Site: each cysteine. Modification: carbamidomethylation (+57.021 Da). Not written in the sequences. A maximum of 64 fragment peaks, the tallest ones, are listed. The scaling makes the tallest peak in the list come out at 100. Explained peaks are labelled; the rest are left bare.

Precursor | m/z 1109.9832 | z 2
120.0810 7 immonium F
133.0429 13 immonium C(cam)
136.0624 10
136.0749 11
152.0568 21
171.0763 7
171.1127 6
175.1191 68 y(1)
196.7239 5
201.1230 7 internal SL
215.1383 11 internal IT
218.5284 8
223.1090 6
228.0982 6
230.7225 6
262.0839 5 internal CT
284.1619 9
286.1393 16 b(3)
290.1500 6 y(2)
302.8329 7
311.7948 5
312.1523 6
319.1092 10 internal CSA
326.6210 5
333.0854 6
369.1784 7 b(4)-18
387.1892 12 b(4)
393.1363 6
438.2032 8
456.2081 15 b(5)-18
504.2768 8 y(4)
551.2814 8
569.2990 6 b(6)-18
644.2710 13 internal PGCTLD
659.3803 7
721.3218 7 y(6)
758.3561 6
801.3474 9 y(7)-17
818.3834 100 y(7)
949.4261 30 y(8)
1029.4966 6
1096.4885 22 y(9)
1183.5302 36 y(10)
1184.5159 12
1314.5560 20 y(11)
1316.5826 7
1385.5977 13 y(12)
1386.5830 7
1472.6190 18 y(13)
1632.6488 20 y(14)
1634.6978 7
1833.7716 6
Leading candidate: GDITSLCSAMSFMPGCTLDR [very high]
Mods: only the fixed ones
Chemical formula: C90H147N25O32S4
Calculated mass: 2217.9527 Da
Mass error: -0.4 ppm
Matched intensity: 70%
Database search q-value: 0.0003
Protein: Ankyrin repeat-containing protein (PROFUN_00107, A0A2P6P0N2)
Taxon: Planoprotostelium fungivorum

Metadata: The study's record names Lodderomyces parapsilosis and Planoprotostelium fungivorum. Experimental condition: material: amoeba trophozoite cytoplasmic granules; medium: 2 mM phosphate buffer with Candida parapsilosis as food; extract: 2% acetic acid extract of membrane pellet, 10 kDa concentrated. The protease used was trypsin. For these measurements the instrument was Q Exactive HF.